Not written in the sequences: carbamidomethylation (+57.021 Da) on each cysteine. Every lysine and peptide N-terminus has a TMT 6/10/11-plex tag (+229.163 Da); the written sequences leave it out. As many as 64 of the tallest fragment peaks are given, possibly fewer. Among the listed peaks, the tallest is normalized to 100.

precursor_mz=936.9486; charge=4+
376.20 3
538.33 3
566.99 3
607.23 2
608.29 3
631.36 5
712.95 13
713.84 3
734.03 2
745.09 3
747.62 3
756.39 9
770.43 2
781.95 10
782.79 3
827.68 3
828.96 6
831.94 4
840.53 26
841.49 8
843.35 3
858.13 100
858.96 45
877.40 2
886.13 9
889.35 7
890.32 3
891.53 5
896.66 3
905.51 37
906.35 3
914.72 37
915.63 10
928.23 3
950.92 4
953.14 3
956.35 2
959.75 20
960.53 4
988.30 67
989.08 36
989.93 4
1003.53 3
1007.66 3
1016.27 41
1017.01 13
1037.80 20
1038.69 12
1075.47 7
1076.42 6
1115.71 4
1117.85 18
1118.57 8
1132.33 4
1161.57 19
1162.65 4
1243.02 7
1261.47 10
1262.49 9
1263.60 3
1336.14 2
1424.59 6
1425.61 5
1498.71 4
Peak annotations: 858.13 y16++; 914.72 y17++ +L; 988.30 y18++ +F; 1037.80 y19++ +V; 1117.85 y20++ +C; 1161.57 y21++ +S; 889.35 b6; 1075.47 b7 +W; 1132.33 b8 +G; 1261.47 b9 +E; 1424.59 b10 +Y; 712.95 b10++; 756.39 b11++ +S; 886.13 b13++ +CV; 959.75 b14++ +F; 1016.27 b15++ +L; 890.32 b6 M+1; 1076.42 b7 M+1; 1262.49 b9 M+1; 1425.61 b10 M+1
Assignment: VDSDDQWGEYSCVFLPEPMGTANIQLHGPPR 0.90
Modified residues: only the fixed ones
Chemical formula: C162[13C]4H247N42[15N]O52S2
Error: +2.7 ppm
Intensity explained: 56%
Bonds covered: 10 of 30
Protein match: Basigin (BSG, P35613)
Taxon: Homo sapiens
Observed mass: 3743.765 Da

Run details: Sample from Homo sapiens. The protease here was trypsin. Note that the data were acquired on Orbitrap Fusion with CID fragmentation. Low-resolution MS/MS; allow 0.5 m/z on fragment masses.